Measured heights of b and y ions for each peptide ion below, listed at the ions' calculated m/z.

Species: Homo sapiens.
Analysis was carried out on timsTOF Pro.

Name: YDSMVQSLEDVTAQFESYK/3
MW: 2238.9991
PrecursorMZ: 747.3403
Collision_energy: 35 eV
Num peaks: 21
279.10 73 b2
366.13 100 b3
397.21 67 y3
497.17 58 b4
526.25 51 y4
536.77 80 y9++
596.24 69 b5
673.32 45 y5
724.30 50 b6
801.38 16 y6
811.33 44 b7
822.89 78 y14++
872.41 41 y7
872.43 38 y15++
924.41 27 b8
973.46 43 y8
1072.53 66 y9
1168.48 8 b10
1187.56 35 y10
1316.60 32 y11
1439.64 21 b13

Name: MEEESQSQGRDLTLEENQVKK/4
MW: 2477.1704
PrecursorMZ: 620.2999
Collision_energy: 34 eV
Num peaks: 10
374.28 78 y3
390.13 74 b3
616.38 79 y5
745.42 60 y6
872.96 78 y15++
874.46 80 y7
936.99 100 y16++
949.36 81 b8
980.51 53 y17++
987.55 87 y8

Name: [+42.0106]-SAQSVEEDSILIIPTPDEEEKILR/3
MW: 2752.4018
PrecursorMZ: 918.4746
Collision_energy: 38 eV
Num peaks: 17
416.18 62 b4
515.25 78 b5
564.80 74 y9++
644.29 59 b6
663.85 44 y11++
720.39 45 y12++
776.93 62 y13++
991.05 70 y17++
1055.57 30 y18++
1088.47 63 b10
1120.09 100 y19++
1128.59 55 y9
1201.56 15 b11
1213.14 75 y21++
1277.17 53 y22++
1314.64 55 b12
1326.69 32 y11